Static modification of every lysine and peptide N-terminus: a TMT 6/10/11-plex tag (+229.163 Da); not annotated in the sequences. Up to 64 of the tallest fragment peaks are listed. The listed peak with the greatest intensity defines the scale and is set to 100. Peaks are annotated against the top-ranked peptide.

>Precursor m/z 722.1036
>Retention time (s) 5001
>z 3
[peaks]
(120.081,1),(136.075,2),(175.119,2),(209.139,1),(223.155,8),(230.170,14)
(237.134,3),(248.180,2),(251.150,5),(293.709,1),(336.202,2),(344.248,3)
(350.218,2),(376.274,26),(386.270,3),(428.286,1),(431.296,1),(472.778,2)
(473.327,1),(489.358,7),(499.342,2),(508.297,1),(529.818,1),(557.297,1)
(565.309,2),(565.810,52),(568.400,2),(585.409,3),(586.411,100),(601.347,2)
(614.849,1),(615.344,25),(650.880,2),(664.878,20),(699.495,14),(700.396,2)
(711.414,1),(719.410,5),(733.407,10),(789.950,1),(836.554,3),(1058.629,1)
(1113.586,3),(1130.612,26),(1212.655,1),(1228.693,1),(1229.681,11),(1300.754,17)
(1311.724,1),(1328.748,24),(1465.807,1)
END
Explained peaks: 376.274 is y1, 489.358 is y2, 586.411 is y3, 293.709 is y3^2, 699.495 is y4, 836.554 is y5, 386.270 is b1, 472.778 is b6^2, 508.297 is b7^2, 1130.612 is b8, 565.810 is b8^2, 1229.681 is b9, 615.344 is b9^2, 1328.748 is b10, 664.878 is b10^2, 1465.807 is b11, 733.407 is b11^2, 789.950 is b12^2, 568.400 is y3-H2O, 700.396 is b4-NH3, 1113.586 is b8-NH3, 557.297 is b8-NH3^2, 1212.655 is b9-NH3, 1311.724 is b10-NH3, 1300.754 is a10, 209.139 is int VH-CO, 223.155 is int HI-CO, 237.134 is int VH, 251.150 is int HI, 336.202 is int VVH, 350.218 is int VHI, 136.075 is immonium Y, 230.170 is intact tag
Match: RPAYLNADVVHIPLK
ID confidence: very high, 99%
Not ruled out: none
Molecular formula: C95[13C]8H168N24[15N]2O24
Precursor error: -2.0 ppm
Matched intensity: 92%
Cleavages seen: 10 of 14
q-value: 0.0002
Source protein: Embryonic polarity protein dorsal (dl, P15330)
Precursor neutral mass: 2163.289 Da

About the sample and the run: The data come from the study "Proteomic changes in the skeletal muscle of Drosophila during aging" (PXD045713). The biological material was derived from Drosophila melanogaster. Sample details: run type: fraction series; strain: w1118; material: thorax (skeletal muscle), male; mixed conditions: age 1 week and 8 weeks; fraction: 2. The digesting enzyme was trypsin. The spectra come from Orbitrap Fusion, and fragmentation was by HCD.